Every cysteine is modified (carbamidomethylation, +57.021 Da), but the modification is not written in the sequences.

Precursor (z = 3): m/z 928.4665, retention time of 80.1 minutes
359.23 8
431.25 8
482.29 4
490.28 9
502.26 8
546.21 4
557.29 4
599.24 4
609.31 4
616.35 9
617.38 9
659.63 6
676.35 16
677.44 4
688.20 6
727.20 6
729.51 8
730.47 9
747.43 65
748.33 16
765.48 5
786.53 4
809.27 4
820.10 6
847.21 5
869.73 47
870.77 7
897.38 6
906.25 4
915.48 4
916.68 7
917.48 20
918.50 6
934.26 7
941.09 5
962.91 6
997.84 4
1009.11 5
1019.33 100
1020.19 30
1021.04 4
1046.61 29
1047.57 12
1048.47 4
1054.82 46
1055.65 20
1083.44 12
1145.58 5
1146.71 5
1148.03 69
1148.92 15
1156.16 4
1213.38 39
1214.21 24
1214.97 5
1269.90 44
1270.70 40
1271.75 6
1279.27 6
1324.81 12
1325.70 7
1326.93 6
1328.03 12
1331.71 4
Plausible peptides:
1. NIFPHPSMSEAIKDAVEGIAGEMINI (confidence 99%)
Mods: none
Chemical formula: C122H195N31O39S2
Mass error: +3.8 ppm
Explained intensity: 64%
Backbone bonds with an ion: 12 of 25
Stretches of unproven order: N1-H5, P6-I12, D14-A15, G18-I19, N25-I26
Peaks accounted for: [(359.23, "y3"), (490.28, "y4"), (609.31, "b5"), (676.35, "y6"), (677.44, "y6 iso1"), (730.47, "y14 2+"), (747.43, "y7"), (748.33, "y7 iso1"), (820.10, "b15 2+"), (869.73, "b16 2+"), (917.48, "y9"), (918.50, "y9 iso1"), (1019.33, "b19 2+"), (1046.61, "y10"), (1047.57, "y10 iso1"), (1054.82, "b20 2+"), (1083.44, "b21 2+"), (1145.58, "y11"), (1148.03, "b22 2+"), (1213.38, "b23 2+"), (1269.90, "b24 2+"), (1324.81, "b12"), (1325.70, "b12 iso1"), (1331.71, "y13")]

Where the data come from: The sample was taken from Cutibacterium granulosum DSM 20700. The proteins underwent trypsin digestion. Run on Orbitrap Fusion Lumos, fragmented with CID. The fragment scans are low resolution (about ±0.5 m/z).